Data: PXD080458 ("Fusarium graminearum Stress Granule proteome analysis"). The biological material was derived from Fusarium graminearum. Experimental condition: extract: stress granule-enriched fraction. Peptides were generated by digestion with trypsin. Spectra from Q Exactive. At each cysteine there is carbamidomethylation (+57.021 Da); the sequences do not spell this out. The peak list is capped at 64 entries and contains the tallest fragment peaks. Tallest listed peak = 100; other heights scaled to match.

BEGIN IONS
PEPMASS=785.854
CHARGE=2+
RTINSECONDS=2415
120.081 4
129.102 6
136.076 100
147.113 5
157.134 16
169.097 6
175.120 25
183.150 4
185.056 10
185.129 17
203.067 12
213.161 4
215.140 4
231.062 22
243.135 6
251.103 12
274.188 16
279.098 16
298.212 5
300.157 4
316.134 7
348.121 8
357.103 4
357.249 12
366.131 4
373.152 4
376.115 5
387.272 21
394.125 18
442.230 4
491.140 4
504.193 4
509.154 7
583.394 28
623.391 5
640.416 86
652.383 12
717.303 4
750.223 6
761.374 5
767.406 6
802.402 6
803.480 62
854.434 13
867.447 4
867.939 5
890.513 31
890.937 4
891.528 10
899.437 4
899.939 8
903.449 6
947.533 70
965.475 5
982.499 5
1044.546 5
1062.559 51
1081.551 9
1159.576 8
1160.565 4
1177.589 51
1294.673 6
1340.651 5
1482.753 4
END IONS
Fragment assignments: Imm-Y 136.076, y1 175.120, a2 203.067, int(VL) 213.161, b2 231.062, int(SY) 251.103, y2 274.188, int(DY) 279.098, a3 366.131, b3-H2O 376.115, y3 387.272, b3 394.125, b4-H2O 491.140, b4 509.154, y5 583.394, y6-NH3 623.391, y6 640.416, b7-H2O 750.223, y7 803.480, y8 890.513, y9 947.533, y10-H2O 1044.546, y10 1062.559, y11-H2O 1159.576, y11-NH3 1160.565, y11 1177.589, y12 1340.651
Ranked matches:
* DDYDDGSYGPVLVR (0.99)
PTMs: none; Matched intensity: 74%; Bonds covered: 11 of 13; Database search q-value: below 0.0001; Protein match: Cytochrome c peroxidase, mitochondrial (CCP1, Q4ING3); Position in protein: 99-112; Taxon: Gibberella zeae; Measured neutral mass: 1569.693 Da; Order taken from the database: P10-V11